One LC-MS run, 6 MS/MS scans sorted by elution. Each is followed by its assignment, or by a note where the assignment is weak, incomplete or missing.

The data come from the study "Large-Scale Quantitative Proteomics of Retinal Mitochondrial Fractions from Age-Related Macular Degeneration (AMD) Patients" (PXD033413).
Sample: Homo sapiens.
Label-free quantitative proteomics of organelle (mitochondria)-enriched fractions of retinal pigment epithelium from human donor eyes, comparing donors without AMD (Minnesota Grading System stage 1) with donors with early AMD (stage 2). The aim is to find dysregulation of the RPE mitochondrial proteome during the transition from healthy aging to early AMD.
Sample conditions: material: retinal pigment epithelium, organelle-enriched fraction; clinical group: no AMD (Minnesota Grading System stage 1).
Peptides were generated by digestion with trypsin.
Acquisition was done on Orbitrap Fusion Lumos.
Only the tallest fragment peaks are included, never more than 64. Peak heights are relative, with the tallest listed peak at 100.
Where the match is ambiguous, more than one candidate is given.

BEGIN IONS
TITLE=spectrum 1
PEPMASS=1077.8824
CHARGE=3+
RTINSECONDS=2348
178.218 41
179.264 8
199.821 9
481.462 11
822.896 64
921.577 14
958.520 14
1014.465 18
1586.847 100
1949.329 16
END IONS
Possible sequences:
#1 LQLQDAGPARTYKGSLDC[+57.0215]LAQIYGHEGLR as its M+1 isotope (prob. 0.50)
Neutral mass: 3230.625 Da (M+1 peak)
Assignments: y14^2 822.896, b15 1586.847

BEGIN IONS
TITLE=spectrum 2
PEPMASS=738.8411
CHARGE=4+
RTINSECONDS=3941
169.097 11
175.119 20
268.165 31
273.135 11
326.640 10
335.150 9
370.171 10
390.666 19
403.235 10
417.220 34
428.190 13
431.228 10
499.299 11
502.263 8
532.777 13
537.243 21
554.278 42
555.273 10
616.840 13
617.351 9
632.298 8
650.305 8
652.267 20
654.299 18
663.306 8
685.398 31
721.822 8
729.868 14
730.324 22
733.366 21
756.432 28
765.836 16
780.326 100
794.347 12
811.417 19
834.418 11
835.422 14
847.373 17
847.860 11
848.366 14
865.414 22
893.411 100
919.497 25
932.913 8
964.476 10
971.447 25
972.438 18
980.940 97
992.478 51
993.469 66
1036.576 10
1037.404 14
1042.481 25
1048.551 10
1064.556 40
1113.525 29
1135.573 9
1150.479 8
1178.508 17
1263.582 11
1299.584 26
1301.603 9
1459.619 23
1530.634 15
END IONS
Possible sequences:
#1 HVN[+0.9840]GQDQIVPGLYAC[+57.0215]GEAAC[+57.0215]ASVHGANR (prob. 0.95)
Calculated mass: 2951.3403 Da
Protein match: Succinate dehydrogenase [ubiquinone] flavoprotein subunit, mitochondrial (SDHA, P31040)
Protein positions: 424-451
Neutral mass: 2951.335 Da
Assignments: y1 175.119, y4 417.220, y5 554.278, y8 811.417, y9 971.447, y10 1042.481, y11 1113.525, y13 1299.584, y13^2 650.305, y14 1459.619, y14^2 730.324, y15 1530.634, y15^2 765.836, y16^2 847.373, y19^2 980.940, y19^3 654.299, b5 537.243, b6 652.267, b6^2 326.640, b7 780.326, b7^2 390.666, b8 893.411, b9 992.478, y19-NH3^2 972.438, y24-H2O^2 1263.582, a8 865.414, internal-PGL 268.165, internal-PGLY 431.228, internal-PGLYA 502.263

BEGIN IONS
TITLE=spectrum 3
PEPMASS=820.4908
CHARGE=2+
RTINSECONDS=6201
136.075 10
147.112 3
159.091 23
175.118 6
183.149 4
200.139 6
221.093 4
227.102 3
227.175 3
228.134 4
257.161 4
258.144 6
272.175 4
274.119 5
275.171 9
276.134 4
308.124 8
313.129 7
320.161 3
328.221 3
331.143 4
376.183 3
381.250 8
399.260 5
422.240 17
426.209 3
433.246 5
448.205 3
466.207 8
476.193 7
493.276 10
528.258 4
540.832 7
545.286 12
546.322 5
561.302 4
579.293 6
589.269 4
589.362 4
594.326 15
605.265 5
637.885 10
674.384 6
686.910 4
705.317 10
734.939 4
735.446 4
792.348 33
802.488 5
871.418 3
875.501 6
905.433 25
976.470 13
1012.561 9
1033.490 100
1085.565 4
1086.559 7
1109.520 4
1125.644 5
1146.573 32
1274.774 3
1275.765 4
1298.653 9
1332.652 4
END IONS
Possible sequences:
#1 GLPPPPPPLPPPLPPR as its M+1 isotope (prob. 0.70)
Neutral mass: 1638.967 Da (M+1 peak)
Assignments: y1 175.118, y2 272.175, y10^2 540.832, y11^2 589.362, y12 1274.774, y12^2 637.885, y14^2 734.939, y14^2 iso1 735.446

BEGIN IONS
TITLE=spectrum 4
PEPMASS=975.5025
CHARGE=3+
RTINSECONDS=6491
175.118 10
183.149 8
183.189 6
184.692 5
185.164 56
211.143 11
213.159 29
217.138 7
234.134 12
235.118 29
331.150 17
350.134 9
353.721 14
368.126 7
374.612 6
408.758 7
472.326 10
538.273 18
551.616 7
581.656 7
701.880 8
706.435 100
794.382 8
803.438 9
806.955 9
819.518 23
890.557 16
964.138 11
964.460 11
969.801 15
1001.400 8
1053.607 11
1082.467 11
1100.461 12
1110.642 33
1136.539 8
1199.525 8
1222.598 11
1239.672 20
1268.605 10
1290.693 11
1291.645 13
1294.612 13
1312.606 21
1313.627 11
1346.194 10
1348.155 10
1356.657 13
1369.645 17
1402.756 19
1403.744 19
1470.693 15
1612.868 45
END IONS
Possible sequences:
#1 IVMDSGDGVTHTVPIYEGYALPHAILR (prob. 0.90)
Calculated mass: 2923.4902 Da
Neutral mass: 2923.486 Da
Assignments: y1 175.118, y4 472.326, y6 706.435, y6^2 353.721, y7 819.518, y8 890.557, y9 1053.607, y10 1110.642, y11 1239.672, y12 1402.756, y12^2 701.880, y14 1612.868, y14^2 806.955, y25^2 1356.657, b2 213.159, b13 1312.606, y25-NH3^2 1348.155, b13-H2O 1294.612, a2 185.164, internal-PI-CO 183.149, internal-PI 211.143, internal-PH 235.118, internal-YEG 350.134

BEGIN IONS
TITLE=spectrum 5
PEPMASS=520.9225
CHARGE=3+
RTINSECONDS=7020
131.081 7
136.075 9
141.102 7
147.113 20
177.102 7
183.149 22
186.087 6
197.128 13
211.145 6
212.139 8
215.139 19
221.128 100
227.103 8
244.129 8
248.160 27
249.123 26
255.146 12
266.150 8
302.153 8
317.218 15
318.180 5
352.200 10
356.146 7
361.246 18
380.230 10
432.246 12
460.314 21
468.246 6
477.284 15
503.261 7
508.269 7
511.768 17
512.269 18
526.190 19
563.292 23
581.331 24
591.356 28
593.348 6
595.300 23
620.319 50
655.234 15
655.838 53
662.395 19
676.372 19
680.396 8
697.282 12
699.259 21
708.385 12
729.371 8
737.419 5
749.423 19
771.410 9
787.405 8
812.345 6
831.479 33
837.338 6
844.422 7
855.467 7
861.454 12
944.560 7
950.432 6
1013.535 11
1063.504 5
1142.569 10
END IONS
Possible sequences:
#1 TFAPEEISAMVLTK and an aluminium ion in place of three protons (+23.958 Da), position not fixed by the fragments (prob. 0.90)
Protein match: Endoplasmic reticulum chaperone BiP (HSPA5, P11021)
Protein positions: 139-152
Neutral mass: 1559.746 Da
Assignments: y1 147.113, y2 248.160, y3 361.246, y4 460.314, y5 591.356, y6 662.395, y7 749.423, b2 249.123, b6 699.259, b7 812.345, b3-H2O 302.153, a2 221.128

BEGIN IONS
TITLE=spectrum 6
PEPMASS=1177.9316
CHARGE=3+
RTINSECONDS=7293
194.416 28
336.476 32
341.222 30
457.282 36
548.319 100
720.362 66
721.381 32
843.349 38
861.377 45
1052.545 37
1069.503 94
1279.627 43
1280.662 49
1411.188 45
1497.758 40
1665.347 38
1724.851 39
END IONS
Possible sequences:
#1 VIQAQTAFSANPANPAILSEASAPIPHDGN[+0.9840]LYPR (prob. 0.60)
Neutral mass: 3530.773 Da
Assignments: y4 548.319, y6 720.362, y9 1069.503, y11 1279.627, y16 1724.851, b3 341.222